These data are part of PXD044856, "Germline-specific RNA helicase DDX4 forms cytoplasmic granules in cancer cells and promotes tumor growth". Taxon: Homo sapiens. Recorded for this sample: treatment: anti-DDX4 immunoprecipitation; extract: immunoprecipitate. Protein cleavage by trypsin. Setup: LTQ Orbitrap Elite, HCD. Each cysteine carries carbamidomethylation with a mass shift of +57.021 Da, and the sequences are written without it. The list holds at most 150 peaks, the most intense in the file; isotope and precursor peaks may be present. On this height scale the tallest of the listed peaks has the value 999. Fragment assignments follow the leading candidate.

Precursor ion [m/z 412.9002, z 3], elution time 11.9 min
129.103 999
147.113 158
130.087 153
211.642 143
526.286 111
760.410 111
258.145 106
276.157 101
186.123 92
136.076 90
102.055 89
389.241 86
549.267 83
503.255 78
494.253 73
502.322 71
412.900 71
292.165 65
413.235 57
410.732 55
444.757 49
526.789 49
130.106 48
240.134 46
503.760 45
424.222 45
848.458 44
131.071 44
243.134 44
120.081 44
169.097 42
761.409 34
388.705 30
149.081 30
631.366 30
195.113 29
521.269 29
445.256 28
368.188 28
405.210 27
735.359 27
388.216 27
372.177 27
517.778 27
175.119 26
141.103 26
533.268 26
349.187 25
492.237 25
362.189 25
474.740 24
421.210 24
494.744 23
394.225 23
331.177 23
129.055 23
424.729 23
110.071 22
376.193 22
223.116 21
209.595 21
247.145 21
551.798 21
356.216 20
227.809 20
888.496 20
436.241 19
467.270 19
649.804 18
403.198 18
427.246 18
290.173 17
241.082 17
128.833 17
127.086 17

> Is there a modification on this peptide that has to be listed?
No reportable modification.

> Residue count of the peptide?
Length: 10 residues.

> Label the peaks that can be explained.
y1 +K: 147.11
y2 +E: 276.16
y3 +I: 389.24
y4 +L: 502.32
y5 +E: 631.37
y6 +E: 760.41
y7 +K: 888.50
y7^2: 444.76
y8^2 +Y: 526.29
b2 +GK: 186.12
b3 +Y: 349.19
b6 +KEE: 735.36
b6^2: 368.19
b7 +L: 848.46
b7^2: 424.73
y1-H2O: 129.10
y1-NH3: 130.09
y2-H2O: 258.15
y7-NH3^2: 436.24
y8-NH3^2: 517.78
b2-NH3: 169.10
b3-H2O: 331.18
precursor^3: 412.90
internal ELI: 356.22
internal EEL: 372.18
internal YKE-H2O: 403.20
internal YKE: 421.21
imm E: 102.06
imm Y: 136.08
y1-H2O M+1: 130.11
precursor^3 M+1: 413.24
y7^2 M+1: 445.26
y8^2 M+1: 526.79
y6 M+1: 761.41

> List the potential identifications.
1. GKYKEELIEK - 99%

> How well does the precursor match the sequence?
We calculate m/z 412.8993, so the error is +2.1 ppm.